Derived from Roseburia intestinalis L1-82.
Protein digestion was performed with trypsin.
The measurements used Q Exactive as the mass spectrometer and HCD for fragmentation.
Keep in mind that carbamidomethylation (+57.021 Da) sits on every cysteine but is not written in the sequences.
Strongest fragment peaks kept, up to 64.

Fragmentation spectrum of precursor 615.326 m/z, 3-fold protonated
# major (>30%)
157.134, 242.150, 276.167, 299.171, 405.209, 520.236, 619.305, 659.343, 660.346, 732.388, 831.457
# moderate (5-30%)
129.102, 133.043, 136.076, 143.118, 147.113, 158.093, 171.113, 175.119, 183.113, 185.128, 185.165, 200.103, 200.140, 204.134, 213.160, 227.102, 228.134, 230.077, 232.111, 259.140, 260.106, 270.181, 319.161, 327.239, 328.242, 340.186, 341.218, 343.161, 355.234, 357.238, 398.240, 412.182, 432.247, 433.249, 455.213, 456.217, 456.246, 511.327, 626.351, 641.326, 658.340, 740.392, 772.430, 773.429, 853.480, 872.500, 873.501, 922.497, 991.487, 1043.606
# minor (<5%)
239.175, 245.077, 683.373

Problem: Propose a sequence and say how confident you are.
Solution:
1. VAQVLDGGLCVIVDETR (very high, 99%)

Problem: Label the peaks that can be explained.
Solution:
| m/z | ion |
|---|---|
| 619.305 | y5 |
| 732.388 | y6 |
| 520.236 | y4 |
| 276.167 | y2 |
| 299.171 | b3 |
| 831.457 | y7 |
| 405.209 | y3 |
| 133.043 | Imm-C(cam) |
| 185.165 | VL-CO internal |
| 991.487 | y8 |
| 171.113 | b2 |
| 232.111 | CV-CO internal |
| 740.392 | b8 |
| 175.119 | y1 |
| 143.118 | a2 |
| 213.160 | VL internal |
| 398.240 | b4 |
| 228.134 | QV internal |
| 200.103 | AQ internal |
| 343.161 | LDGG internal |
| 853.480 | b9 |
| 260.106 | CV internal |
| 230.077 | DGG internal |
| 259.140 | y2-NH3 |
| 341.218 | QVL internal |
| 200.140 | QV-CO internal |
| 511.327 | b5 |
| 626.351 | b6 |
| 158.093 | y1-NH3 |
| 456.246 | QVLD internal |
| 683.373 | b7 |
| 245.077 | DE internal |

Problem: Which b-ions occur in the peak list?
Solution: b2, b3, b4, b5, b6, b7, b8 and b9.